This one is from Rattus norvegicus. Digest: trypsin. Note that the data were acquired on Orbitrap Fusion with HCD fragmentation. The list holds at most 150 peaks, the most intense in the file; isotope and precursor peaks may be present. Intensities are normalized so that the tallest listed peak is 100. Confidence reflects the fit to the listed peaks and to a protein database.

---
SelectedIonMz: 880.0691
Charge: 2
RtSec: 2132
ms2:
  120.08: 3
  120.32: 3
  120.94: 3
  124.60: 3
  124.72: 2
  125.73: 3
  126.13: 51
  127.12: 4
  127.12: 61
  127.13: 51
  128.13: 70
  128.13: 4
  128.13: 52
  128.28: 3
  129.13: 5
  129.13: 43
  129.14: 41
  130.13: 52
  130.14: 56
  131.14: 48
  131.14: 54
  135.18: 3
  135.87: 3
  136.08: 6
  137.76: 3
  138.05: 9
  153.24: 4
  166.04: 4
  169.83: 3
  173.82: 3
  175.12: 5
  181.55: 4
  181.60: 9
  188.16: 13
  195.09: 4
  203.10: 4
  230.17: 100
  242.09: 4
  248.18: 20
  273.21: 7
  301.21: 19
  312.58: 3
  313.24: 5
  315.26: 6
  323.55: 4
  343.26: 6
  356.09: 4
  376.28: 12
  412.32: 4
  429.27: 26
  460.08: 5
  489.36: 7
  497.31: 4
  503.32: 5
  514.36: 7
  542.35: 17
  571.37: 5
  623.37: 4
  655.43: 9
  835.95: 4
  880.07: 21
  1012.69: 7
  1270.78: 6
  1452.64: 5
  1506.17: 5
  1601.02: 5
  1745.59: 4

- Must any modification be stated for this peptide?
  Yes, it is modified: a TMT 6/10/11-plex tag on the N-terminus, a TMT 6/10/11-plex tag on K5 and a TMT 6/10/11-plex tag on K9.

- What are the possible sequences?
  (+229.16)-AQLLK(+229.16)EELK(+229.16) (confident)

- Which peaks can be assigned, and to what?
  376.28 y1, 489.36 y2, 301.21 b1, 429.27 b2, 542.35 b3, 655.43 b4, 1012.69 b5, 571.37 b6 2+, 1270.78 b7, 273.21 a1, 514.36 a3, 880.07 p 2+, 230.17 whole tag, 126.13 reporter ion, 127.12 reporter ion, 127.12 reporter ion, 127.13 reporter ion, 128.13 reporter ion, 128.13 reporter ion, 128.13 reporter ion, 129.13 reporter ion, 129.13 reporter ion, 129.14 reporter ion, 130.13 reporter ion, 130.14 reporter ion, 131.14 reporter ion, 131.14 reporter ion

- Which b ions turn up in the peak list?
  b1, b2, b3, b4, b5, b6 and b7.

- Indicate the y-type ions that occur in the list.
  y1 and y2.